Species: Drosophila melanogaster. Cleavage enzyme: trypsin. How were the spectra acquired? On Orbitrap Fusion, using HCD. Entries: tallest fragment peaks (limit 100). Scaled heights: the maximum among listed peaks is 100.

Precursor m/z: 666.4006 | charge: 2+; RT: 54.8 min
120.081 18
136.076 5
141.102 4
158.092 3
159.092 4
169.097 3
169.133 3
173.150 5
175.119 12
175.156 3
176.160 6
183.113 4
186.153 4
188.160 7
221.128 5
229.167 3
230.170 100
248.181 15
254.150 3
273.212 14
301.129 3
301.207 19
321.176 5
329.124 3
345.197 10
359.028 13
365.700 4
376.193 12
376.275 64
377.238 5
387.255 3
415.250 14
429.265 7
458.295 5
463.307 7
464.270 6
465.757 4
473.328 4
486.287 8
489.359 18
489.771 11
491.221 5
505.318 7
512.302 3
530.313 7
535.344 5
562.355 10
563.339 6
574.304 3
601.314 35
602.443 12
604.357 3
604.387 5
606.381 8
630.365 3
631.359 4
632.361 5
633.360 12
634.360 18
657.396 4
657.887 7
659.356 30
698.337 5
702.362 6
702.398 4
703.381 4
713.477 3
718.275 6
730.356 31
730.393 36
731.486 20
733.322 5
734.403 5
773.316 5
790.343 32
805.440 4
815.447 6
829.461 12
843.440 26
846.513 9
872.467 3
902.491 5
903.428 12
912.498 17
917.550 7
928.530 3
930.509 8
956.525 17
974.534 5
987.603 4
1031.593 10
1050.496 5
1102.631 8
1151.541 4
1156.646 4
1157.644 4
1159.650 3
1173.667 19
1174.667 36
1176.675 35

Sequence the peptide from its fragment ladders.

Taking the precursor at m/z 666.4006 with its charge of 2+, we get a neutral mass of 1330.787 Da.

y series, read from the C-terminus, starting from water plus a proton (19.018):
y1 376.275: +357.257 = K(+229.16)
y2 489.359: +113.084 = L/I
y3 602.443: +113.084 = L/I
y4 731.486: +129.043 = E
y5 846.513: +115.027 = D
y6 917.550: +71.037 = A
y7 1031.593: +114.043 = N
Whole peptide (MH+) minus the last y ion: 300.20 = A with the terminal +229.16

b-ion ladder, read starting at the N-terminus, from a single proton (1.007):
b1 301.207: +300.200 = A with the terminal +229.16
b2 415.250: +114.043 = N
b3 486.287: +71.037 = A
b4 601.314: +115.027 = D
b5 730.356: +129.042 = E
b6 843.440: +113.084 = L/I
b7 956.525: +113.085 = L/I
Delta (MH+ - H2O - last b): 357.26 = K(+229.16)

The assignment is (+229.16)-ANADELLK(+229.16), and calculation gives its mass as 1330.786 Da. Note that the steps do not separate L from I.

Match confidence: 99%
Assignments:
tag ion 230.170
a1 273.212
b1 301.207
y1 376.275
a2 387.255
b2 415.250
a3 458.295
b3 486.287
y2 489.359
b4 601.314
y3 602.443
p-18^2 657.396
p-17^2 657.887
a5 702.362
y4-18 713.477
b5 730.356
y4 731.486
a6 815.447
b6 843.440
y5 846.513
y6 917.550
a7 928.530
b7 956.525
y7 1031.593